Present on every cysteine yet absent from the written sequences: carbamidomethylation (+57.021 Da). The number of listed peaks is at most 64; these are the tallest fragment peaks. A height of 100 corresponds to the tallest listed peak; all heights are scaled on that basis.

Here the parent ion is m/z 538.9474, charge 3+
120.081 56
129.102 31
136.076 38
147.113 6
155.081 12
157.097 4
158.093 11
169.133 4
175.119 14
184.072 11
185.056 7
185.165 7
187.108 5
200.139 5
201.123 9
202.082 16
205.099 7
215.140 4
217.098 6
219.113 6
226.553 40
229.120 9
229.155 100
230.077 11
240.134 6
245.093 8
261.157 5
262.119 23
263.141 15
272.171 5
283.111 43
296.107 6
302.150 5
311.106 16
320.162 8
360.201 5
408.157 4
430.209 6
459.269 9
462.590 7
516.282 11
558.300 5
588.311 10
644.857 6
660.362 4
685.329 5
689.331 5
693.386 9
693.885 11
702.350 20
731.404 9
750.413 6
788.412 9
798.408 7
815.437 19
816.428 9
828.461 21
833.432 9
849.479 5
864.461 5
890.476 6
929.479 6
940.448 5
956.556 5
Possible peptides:
* NDPGFQKPSKPVGPF, probability 0.95
PTMs: none
Molecular formula: C75H111N19O21
Precursor mass error: +0.1 ppm
Explained intensity: 25%
Bond coverage: 8 of 14
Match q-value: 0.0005
Species: Fervidobacterium pennivorans
Specificity: one end was not made by the enzyme
Residues whose order the peaks leave open: N1-D2, G4-Q6, S9-K10, P11-V12, P14-F15
Fragment assignments:
mz,ion
263.141,y2
320.162,y3
516.282,y5
731.404,y7
828.461,y8
956.556,y9
644.857,y12^2
693.386,y13^2
462.590,y13^3
230.077,b2
302.150,y3-H2O
202.082,a2
430.209,int. PGFQ
558.300,int. PGFQK
120.081,imm(F)
693.885,y13^2 M+1

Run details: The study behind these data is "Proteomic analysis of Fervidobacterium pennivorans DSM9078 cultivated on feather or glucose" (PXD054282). Sample: Fervidobacterium pennivorans DSM 9078. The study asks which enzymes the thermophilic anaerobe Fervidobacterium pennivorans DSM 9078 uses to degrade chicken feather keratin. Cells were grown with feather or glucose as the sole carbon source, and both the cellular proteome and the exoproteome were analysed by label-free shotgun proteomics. Sample details: strain: DSM 9078; genome: CP003260. Proteins were digested with trypsin. MS/MS acquired on Orbitrap Exploris 480.